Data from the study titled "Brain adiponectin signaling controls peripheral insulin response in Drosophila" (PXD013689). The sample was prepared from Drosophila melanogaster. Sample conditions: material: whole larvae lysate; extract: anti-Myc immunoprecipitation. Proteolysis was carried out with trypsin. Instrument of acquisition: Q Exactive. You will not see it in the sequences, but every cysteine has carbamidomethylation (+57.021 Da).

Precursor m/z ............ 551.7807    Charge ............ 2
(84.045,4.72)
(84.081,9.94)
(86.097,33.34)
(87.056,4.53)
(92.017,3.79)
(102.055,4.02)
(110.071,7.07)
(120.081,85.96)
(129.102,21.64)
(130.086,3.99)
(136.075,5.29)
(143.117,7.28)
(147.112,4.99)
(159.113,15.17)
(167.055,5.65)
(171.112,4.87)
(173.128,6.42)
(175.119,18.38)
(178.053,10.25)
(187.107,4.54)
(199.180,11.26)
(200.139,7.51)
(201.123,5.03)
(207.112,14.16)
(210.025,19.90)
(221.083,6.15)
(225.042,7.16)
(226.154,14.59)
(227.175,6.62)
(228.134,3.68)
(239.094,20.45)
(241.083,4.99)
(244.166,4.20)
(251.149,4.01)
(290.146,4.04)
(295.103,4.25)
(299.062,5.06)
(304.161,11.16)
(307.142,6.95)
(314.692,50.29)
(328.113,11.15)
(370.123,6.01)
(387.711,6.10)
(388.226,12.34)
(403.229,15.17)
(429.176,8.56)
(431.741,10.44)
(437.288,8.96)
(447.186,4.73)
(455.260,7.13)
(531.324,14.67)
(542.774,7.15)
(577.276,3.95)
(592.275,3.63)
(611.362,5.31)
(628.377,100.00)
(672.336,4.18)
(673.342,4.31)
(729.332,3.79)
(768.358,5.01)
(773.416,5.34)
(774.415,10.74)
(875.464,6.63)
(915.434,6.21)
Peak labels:
mz,ion
175.119,y1
304.161,y2
403.229,y3
531.324,y4
628.377,y5
314.692,y5²⁺
388.226,y6²⁺
431.741,y7²⁺
241.083,b2
328.113,b3
84.045,a1
542.774,precursor-H2O²⁺
226.154,int PK
84.081,Imm-K-NH3
102.055,Imm-E
120.081,Imm-F
Proposed sequence: [-17.0265]-QESFPKVER [0.99]
PTMs: cyclisation to pyroglutamate on the N-terminus
Precursor error: +1.2 ppm
Intensity explained: 50%
Backbone bonds with an ion: 7 of 8
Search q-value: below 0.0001
Source protein: IP13321p (Dmel\CG15784, Q9W4C1)
Protein's organism: Drosophila melanogaster
Precursor neutral mass: 1101.547 Da
Order not shown by the fragments: Q1-E2